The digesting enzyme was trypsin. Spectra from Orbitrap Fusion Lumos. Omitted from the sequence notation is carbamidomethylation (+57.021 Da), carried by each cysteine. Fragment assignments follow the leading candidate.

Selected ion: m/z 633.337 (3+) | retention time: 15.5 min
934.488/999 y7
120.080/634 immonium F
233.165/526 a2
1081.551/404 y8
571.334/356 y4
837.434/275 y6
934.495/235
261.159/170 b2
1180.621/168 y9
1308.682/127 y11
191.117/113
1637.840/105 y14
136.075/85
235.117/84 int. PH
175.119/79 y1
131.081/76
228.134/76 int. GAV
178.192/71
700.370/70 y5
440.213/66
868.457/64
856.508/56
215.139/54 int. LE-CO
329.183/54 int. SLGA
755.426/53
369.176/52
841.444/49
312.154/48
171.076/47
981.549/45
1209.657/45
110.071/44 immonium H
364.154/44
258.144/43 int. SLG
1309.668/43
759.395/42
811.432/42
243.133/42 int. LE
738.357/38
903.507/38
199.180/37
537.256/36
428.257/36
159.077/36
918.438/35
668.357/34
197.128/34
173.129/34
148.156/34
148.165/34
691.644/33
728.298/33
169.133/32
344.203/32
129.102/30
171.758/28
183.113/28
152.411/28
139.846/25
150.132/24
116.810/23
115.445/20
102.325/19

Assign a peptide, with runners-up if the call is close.
FLESLGAVFPHEPWLR
Confidence: 99%

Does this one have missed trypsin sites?
None present.

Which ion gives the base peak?
The ion y7 gives the peak at m/z 934.488; it corresponds to the last 7 residues (PHEPWLR), charge 1+.

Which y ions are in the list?
y1, y4, y5, y6, y7, y8, y9, y11 and y14.

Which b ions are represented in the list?
b2.